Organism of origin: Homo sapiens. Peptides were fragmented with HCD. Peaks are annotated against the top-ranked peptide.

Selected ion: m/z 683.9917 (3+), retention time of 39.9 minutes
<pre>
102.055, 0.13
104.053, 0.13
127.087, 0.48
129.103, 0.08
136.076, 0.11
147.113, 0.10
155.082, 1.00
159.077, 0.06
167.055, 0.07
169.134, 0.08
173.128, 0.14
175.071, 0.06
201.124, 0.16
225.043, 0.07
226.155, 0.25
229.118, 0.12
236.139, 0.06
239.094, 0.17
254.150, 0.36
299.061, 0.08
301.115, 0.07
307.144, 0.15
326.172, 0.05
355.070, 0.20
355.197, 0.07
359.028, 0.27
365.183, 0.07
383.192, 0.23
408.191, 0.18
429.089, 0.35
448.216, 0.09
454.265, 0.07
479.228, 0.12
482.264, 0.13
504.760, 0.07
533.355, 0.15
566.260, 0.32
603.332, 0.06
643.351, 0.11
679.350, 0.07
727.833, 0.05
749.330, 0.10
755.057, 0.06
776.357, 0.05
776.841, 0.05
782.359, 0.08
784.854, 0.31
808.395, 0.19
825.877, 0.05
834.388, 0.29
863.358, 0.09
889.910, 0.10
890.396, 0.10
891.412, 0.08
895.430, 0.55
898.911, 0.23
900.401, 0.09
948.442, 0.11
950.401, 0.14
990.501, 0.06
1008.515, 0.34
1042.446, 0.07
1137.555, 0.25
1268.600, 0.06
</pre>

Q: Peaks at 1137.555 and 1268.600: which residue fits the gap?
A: The residue mass of methionine (M) is 131.040, which matches the gap of 131.045.

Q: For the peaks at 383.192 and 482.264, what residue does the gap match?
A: The peaks are 99.072 apart, matching valine (V) with residue mass 99.068.

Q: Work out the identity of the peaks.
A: 808.395 [y7]; 895.430 [y8 +S]; 448.216 [y8++]; 1008.515 [y9 +L]; 504.760 [y9++]; 1137.555 [y10 +E]; 1268.600 [y11 +M]; 749.330 [y13++ +DN]; 784.854 [y14++ +A]; 834.388 [y15++ +V]; 898.911 [y16++ +E]; 948.442 [y17++ +V]; 155.082 [b2 +GP]; 254.150 [b3 +V]; 383.192 [b4 +E]; 482.264 [b5 +V]; 782.359 [b8 +ADN]; 1042.446 [b10 +ME]; 990.501 [y9-H2O]; 825.877 [y15-NH3++]; 889.910 [y16-H2O++]; 890.396 [y16-NH3++]; 236.139 [b3-H2O]; 365.183 [b4-H2O]; 127.087 [a2]; 226.155 [a3]; 355.197 [a4]; 454.265 [a5]; 159.077 [int(SA)]; 173.128 [int(LS-CO)]; 201.124 [int(LS)]; 229.118 [int(VE)]; 301.115 [int(ADN)]; 326.172 [int(PVE)]; 102.055 [immonium E]; 104.053 [immonium M]

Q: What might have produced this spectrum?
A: GPVEVADNMELSKSATC(+57.02)KN (0.99)

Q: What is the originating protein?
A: Outer kinetochore KNL1 complex subunit KNL1 (KNL1, Q8NG31), residues 1052 to 1070.

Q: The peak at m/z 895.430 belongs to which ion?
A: m/z 895.430 represents y8, namely the last 8 residues (SKSATCKN), charge 1+.